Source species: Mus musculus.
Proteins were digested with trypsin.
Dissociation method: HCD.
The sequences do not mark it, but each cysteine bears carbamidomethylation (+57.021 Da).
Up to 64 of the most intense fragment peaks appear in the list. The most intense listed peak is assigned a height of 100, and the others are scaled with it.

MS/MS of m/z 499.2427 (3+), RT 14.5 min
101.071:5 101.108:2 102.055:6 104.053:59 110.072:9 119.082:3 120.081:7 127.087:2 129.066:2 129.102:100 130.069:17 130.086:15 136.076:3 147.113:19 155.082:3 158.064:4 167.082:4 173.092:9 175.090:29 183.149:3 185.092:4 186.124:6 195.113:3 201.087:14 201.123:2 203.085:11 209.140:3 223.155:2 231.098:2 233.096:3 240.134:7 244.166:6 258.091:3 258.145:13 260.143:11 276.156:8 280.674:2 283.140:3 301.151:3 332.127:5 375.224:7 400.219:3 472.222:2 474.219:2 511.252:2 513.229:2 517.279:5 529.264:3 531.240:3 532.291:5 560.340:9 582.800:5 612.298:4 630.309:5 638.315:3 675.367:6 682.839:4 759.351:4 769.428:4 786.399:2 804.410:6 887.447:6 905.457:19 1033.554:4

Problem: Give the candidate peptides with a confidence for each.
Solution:
- MAEMKTEDGKVEK, 99%

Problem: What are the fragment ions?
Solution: immonium K = 101.108 | immonium E = 102.055 | immonium M = 104.053 | y1-H2O = 129.102 | y2-NH3++ = 130.069 | y1-NH3 = 130.086 | y1 = 147.113 | AE-CO internal = 173.092 | a2 = 175.090 | GK internal = 186.124 | AE internal = 201.087 | b2 = 203.085 | TE internal = 231.098 | y2-H2O = 258.145 | MK internal = 260.143 | y2 = 276.156 | y5++ = 280.674 | DGK internal = 301.151 | b3 = 332.127 | y3 = 375.224 | DGKV internal = 400.219 | KTED internal = 474.219 | y9++ = 517.279 | y5 = 560.340 | y10++ = 582.800 | y11-H2O++ = 638.315 | y6 = 675.367 | y12++ = 682.839 | y7-H2O = 786.399 | y7 = 804.410 | y8-H2O = 887.447 | y8 = 905.457 | y9 = 1033.554

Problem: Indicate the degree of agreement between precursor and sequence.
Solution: Calculated m/z 499.2425 implies an error of +0.3 ppm.